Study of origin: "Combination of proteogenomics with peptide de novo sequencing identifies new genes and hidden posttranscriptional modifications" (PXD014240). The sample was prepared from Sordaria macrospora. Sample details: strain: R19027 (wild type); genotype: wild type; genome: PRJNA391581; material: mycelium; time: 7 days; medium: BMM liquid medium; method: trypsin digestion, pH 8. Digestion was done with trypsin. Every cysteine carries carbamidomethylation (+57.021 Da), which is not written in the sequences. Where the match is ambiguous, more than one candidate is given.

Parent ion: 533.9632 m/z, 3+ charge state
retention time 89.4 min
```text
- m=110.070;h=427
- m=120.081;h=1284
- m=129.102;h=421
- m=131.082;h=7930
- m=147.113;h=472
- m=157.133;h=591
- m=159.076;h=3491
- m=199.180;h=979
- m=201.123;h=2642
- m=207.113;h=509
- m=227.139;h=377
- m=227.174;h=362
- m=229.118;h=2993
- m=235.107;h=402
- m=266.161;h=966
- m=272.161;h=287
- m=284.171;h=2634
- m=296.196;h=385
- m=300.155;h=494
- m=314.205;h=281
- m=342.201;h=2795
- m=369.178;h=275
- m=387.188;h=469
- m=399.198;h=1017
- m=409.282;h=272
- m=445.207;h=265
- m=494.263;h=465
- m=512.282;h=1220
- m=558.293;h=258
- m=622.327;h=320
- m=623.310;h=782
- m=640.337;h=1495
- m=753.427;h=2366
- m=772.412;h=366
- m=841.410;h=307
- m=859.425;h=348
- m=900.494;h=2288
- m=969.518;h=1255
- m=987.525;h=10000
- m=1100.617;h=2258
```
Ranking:
1) SALDLISFLQLDHK | almost certain, 99%
Elemental formula: C73H118N18O22
Calculated monoisotopic mass: 1598.8668 Da
Share of listed intensity explained: 95%
Protein's organism: Sordaria macrospora
Precursor neutral mass: 1598.868 Da
Peak labels: 110.07 -> H immonium, 120.08 -> F immonium, 129.10 -> y1-H2O, 131.08 -> a2, 147.11 -> y1, 159.08 -> b2, 199.18 -> internal LI-CO, 201.12 -> internal IS, 207.11 -> internal SF-CO, 227.17 -> internal LI, 229.12 -> internal LD, 235.11 -> internal SF, 266.16 -> y2-H2O, 272.16 -> b3, 284.17 -> y2, 296.20 -> internal LIS-H2O, 300.16 -> internal ALD, 314.21 -> internal LIS, 342.20 -> internal LDL, 369.18 -> b4-H2O, 387.19 -> b4, 399.20 -> y3, 494.26 -> y8++, 512.28 -> y4, 622.33 -> y5-H2O, 623.31 -> y5-NH3, 640.34 -> y5, 753.43 -> y6, 900.49 -> y7, 969.52 -> y8-H2O, 987.53 -> y8, 1100.62 -> y9